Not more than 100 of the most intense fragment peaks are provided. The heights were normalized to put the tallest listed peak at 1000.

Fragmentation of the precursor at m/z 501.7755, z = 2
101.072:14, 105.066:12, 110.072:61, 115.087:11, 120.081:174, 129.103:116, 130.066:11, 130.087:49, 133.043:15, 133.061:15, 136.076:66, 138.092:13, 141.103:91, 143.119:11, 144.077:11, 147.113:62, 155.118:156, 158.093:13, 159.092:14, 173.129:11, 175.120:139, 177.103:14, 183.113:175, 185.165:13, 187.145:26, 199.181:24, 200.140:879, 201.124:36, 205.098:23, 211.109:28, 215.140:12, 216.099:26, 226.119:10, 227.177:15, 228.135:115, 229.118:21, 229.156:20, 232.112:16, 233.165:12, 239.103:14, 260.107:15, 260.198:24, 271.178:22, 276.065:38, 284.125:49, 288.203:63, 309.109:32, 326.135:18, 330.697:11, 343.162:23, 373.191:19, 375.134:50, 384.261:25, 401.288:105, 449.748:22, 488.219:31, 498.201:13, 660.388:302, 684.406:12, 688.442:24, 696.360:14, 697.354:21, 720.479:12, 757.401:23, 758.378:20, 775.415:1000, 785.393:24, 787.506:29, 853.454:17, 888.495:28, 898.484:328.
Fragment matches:
- 175.120: y1 +R
- 288.203: y2 +L
- 401.288: y3 +L
- 660.388: y5 +C[+57.0215]V
- 330.697: y5++
- 775.415: y6 +D
- 888.495: y7 +I
- 228.135: b2 +NI
- 343.162: b3 +D
- 158.093: y1-NH3
- 271.178: y2-NH3
- 384.261: y3-NH3
- 757.401: y6-H2O
- 211.109: b2-NH3
- 326.135: b3-NH3
- 200.140: a2
- 199.181: LL-CO internal
- 201.124: ID-CO internal
- 227.177: LL internal
- 229.118: ID internal
- 232.112: C[+57.0215]V-CO internal
- 260.107: C[+57.0215]V internal
- 276.065: DC[+57.0215] internal
- 373.191: C[+57.0215]VL internal
- 375.134: DC[+57.0215]V internal
- 488.219: IDC[+57.0215]V internal
- 133.043: immonium C(cam)
Best hit: NIDC[+57.0215]VLLR (99%)
Modifications: carbamidomethylation on C4 | Theoretical neutral mass: 1001.5328 Da | Precursor error: +3.6 ppm | Matched intensity: 62% | Source protein: GTP-binding protein, putative (PF3D7_1462300, Q8IKL1) | Protein positions: 481-488 | Taxon: Plasmodium falciparum | Precursor neutral mass: 1001.536 Da

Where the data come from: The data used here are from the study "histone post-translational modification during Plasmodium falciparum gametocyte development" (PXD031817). The sample under study is from Plasmodium falciparum 3D7. Conditions of this sample: strain: 3D7; material: gametocytes; extract: acid-extracted histones, in-gel digest. enzyme=trypsin. Tandem mass spectra were obtained on Q Exactive Plus.